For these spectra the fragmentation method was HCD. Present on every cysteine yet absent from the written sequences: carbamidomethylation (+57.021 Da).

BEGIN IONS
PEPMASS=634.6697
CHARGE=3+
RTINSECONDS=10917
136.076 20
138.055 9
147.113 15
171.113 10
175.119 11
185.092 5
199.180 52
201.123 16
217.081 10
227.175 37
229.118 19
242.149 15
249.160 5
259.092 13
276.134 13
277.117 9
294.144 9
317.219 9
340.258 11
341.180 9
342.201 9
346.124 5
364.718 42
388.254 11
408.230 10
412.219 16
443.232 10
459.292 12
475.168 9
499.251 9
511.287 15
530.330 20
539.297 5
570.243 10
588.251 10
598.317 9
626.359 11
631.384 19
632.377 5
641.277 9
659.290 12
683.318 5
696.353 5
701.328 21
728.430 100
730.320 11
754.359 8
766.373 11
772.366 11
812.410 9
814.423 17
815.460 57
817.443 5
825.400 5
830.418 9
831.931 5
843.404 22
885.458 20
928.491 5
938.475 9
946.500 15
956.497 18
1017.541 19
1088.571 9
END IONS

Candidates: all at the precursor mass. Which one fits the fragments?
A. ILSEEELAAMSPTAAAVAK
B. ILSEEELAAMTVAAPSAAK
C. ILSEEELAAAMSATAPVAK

(A)

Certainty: 0.99
Interpreted peaks:
147.113  y1
171.113  int. AV
185.092  int. SP
199.180  a2
201.123  y2-NH3
217.081  int. SE
227.175  b2
242.149  int. AAV
259.092  int. EE
317.219  y3
341.180  int. PTAA
346.124  int. SEE
364.718  y8 2+
388.254  y4
408.230  y9 2+
412.219  int. PTAAA
459.292  y5
475.168  int. SEEE
511.287  int. PTAAAV
530.330  y6
631.384  y7
683.318  b6-H2O
701.328  b6
728.430  y8
814.423  b7
815.460  y9
885.458  b8
928.491  y10-H2O
938.475  b9-H2O
946.500  y10
956.497  b9
1017.541  y11
1088.571  y12